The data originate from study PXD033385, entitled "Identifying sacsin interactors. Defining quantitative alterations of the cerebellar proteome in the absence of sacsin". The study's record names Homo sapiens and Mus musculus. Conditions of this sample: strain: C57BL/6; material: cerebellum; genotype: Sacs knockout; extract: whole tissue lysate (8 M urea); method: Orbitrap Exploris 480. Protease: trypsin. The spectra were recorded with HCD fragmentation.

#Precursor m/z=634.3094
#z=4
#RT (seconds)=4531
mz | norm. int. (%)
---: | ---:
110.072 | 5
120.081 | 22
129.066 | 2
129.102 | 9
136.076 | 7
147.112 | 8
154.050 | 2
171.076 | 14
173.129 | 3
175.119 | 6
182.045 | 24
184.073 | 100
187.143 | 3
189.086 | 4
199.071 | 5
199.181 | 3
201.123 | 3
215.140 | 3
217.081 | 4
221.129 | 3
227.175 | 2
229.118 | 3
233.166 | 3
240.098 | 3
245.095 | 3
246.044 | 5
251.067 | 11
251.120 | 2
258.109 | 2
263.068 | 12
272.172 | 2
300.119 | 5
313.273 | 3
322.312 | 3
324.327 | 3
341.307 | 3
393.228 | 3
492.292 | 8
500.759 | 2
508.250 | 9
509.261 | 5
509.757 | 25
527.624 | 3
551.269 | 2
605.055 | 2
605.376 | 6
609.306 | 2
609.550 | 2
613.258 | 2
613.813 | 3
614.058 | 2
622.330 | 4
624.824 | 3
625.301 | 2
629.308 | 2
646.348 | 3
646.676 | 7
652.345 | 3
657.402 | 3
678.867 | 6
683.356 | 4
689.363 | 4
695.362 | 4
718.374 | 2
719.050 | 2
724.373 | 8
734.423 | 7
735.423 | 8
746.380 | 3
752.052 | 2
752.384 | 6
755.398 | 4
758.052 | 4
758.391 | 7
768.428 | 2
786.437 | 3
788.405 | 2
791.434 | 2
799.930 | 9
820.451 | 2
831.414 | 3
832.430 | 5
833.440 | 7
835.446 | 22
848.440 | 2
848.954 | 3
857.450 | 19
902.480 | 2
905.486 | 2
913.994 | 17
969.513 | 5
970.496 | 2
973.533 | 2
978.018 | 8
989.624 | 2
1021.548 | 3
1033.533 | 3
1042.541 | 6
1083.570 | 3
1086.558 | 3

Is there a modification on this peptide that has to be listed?
Yes. What should be reported: oxidation on M2.

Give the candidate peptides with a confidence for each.
  DM[Oxidation]TSEQLDEILRDHTEIVFAR, 99%

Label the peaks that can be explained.
110.072 -> H immonium; 120.081 -> F immonium; 175.119 -> y1+; 199.071 -> b2-CH4SO+; 263.068 -> b2+; 300.119 -> b3-CH4SO+; 393.228 -> y3+; 492.292 -> y4+; 605.376 -> y5+; 613.813 -> y10-NH3++; 622.330 -> y10++; 652.345 -> y16+++; 678.867 -> y11++; 695.362 -> y17+++; 724.373 -> y18+++; 734.423 -> y6+; 735.423 -> y12++; 758.052 -> y19+++; 758.391 -> y19+++ M+1; 791.434 -> y13-NH3++; 799.930 -> y13++; 848.440 -> y14-H2O++; 857.450 -> y14++; 905.486 -> y15-NH3++; 913.994 -> y15++; 969.513 -> y16-NH3++; 978.018 -> y16++; 1033.533 -> y17-H2O++; 1042.541 -> y17++